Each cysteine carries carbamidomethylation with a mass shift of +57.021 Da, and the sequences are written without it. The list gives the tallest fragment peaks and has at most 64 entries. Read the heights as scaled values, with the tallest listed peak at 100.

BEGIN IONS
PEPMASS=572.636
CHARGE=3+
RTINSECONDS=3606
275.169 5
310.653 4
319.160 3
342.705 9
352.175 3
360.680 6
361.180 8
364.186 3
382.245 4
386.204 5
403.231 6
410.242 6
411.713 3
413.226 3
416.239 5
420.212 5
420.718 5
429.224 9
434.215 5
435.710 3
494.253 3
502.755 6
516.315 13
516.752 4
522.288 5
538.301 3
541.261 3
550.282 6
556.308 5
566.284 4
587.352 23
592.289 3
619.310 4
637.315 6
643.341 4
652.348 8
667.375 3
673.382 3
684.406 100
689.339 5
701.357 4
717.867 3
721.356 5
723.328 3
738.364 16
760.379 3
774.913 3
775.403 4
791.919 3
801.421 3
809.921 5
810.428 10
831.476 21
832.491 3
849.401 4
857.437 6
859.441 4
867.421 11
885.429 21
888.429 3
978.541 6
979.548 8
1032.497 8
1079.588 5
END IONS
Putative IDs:
1. PALMHSTFFPALQGAK - confident
PTMs: none; Formula: C80H122N20O20S; Monoisotopic mass: 1714.8865 Da; Share of listed intensity explained: 74%; Bond coverage: 12 of 15; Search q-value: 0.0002; Measured neutral mass: 1714.886 Da; Order not fixed by the main ion series: A2-L3, G14-K16
Fragment assignments: y3 = 275.169, b6 2+ = 319.160, y7 2+ = 342.705, b7-H2O 2+ = 360.680, y4-NH3 = 386.204, y4 = 403.231, int PALQ = 410.242, b4 = 413.226, y8 2+ = 416.239, b8-H2O 2+ = 434.215, y5 = 516.315, b9 2+ = 516.752, a5 = 522.288, int PALQGA = 538.301, b5 = 550.282, y6 = 587.352, b6-H2O = 619.310, b6 = 637.315, y12-H2O 2+ = 643.341, y12 2+ = 652.348, y7-NH3 = 667.375, y7 = 684.406, y13 2+ = 717.867, b7 = 738.364, y15-NH3 2+ = 801.421, y15 2+ = 809.921, y15 2+ iso1 = 810.428, y8 = 831.476, a8 = 857.437, b8-H2O = 867.421, b8 = 885.429, y9 = 978.541, b9 = 1032.497, y10 = 1079.588

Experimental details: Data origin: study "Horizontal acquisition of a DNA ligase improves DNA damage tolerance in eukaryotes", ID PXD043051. The biological source of the sample is Adineta vaga. Sample conditions: material: whole animal soluble protein extract. The enzyme used for digestion was trypsin. Acquisition was done on timsTOF Pro.